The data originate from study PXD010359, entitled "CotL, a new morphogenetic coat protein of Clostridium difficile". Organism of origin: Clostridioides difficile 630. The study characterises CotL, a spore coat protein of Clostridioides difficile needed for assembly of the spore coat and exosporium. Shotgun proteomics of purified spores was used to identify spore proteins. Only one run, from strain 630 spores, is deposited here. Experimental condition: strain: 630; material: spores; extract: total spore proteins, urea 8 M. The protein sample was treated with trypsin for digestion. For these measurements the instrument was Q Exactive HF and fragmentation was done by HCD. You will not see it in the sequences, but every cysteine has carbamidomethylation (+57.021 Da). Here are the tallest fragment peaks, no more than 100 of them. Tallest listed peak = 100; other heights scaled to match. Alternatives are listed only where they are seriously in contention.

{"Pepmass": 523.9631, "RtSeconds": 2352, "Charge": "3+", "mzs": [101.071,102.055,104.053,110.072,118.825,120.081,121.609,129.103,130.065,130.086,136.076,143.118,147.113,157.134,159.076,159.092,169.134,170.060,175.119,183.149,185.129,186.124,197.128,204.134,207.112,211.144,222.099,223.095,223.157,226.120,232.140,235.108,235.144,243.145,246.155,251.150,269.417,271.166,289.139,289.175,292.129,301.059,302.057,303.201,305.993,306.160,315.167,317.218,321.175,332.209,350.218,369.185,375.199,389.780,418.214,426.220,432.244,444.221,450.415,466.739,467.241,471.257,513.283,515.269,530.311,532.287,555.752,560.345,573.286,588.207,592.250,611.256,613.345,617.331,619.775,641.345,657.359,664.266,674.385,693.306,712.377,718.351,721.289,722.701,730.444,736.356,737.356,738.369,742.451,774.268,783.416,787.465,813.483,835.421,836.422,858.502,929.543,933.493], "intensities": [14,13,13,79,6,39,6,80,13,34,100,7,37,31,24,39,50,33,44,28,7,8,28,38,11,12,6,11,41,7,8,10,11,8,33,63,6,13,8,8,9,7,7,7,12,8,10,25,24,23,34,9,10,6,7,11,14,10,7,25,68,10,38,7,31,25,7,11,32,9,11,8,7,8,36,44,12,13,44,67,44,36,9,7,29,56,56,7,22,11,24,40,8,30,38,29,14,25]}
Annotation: [(147.113, "y1"), (204.134, "y2"), (317.218, "y3"), (432.244, "y4"), (560.345, "y5"), (674.385, "y6"), (787.465, "y7"), (858.502, "y8"), (929.543, "y9"), (251.150, "b2"), (350.218, "b3"), (513.283, "b4"), (641.345, "b5"), (321.175, "b5++"), (712.377, "b6"), (783.416, "b7"), (129.103, "y1-H2O"), (130.086, "y1-NH3"), (186.124, "y2-H2O"), (657.359, "y6-NH3"), (332.209, "b3-H2O"), (223.157, "a2"), (613.345, "a5"), (471.257, "internal INKD"), (101.071, "imm Q"), (110.072, "imm H"), (136.076, "imm Y")]
Ranked matches:
  HLVYQAAINKDLGK 0.99
Modified residues: none; Precursor mass error: -0.0 ppm; Matched intensity: 41%; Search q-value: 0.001; Protein: Butyryl-CoA dehydrogenase (bcd2, Q18AQ1); Order not fixed by the main ion series: H1-L2